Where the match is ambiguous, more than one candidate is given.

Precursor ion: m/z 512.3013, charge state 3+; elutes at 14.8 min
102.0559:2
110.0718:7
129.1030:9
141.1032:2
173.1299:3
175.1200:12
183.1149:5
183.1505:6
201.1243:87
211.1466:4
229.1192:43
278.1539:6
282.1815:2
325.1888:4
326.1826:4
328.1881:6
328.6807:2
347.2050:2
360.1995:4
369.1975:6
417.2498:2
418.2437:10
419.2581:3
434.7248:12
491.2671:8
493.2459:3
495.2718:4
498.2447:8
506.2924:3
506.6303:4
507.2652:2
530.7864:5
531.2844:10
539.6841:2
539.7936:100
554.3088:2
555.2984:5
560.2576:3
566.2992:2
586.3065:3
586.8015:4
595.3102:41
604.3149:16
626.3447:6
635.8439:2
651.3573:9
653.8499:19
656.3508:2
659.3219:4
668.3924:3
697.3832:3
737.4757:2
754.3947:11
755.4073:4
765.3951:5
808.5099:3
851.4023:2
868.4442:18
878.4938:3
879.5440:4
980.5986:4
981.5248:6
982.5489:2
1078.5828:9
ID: SIVRPLAAATHAATR, firm
Modified residues: none
Molecular formula: C66H115N23O19
Precursor error: +5.3 ppm
Matched intensity: 28%
Backbone bonds with an ion: 9 of 14
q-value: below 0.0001
From protein: Methyl-accepting chemotaxis protein (DVU_0344, Q72F70)
Protein positions: 268-282
Neutral mass: 1533.882 Da
Order taken from the database: S1-I2, V3-P5, L6-A7, A13-T14
Ion assignments:
* 110.0718 = imm(H)
* 173.1299 = a2
* 175.1200 = y1
* 183.1149 = b2-H2O
* 201.1243 = b2
* 278.1539 = y5++
* 282.1815 = b3-H2O
* 328.6807 = y6++
* 347.2050 = y3
* 418.2437 = y4
* 506.2924 = parent-H2O+++
* 506.6303 = parent-NH3+++
* 555.2984 = y5
* 656.3508 = y6
* 737.4757 = b7
* 808.5099 = b8
* 879.5440 = b9
* 980.5986 = b10
* 982.5489 = y10

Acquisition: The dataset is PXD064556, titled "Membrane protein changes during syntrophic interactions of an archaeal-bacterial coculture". The study covers Nitratidesulfovibrio vulgaris str. Hildenborough and Methanococcus maripaludis S2. Experimental condition: material: whole cells; medium: CCMA medium, anaerobic, 37 °C; time: stationary phase. For digestion, trypsin was used. Setup: Orbitrap Exploris 480, HCD.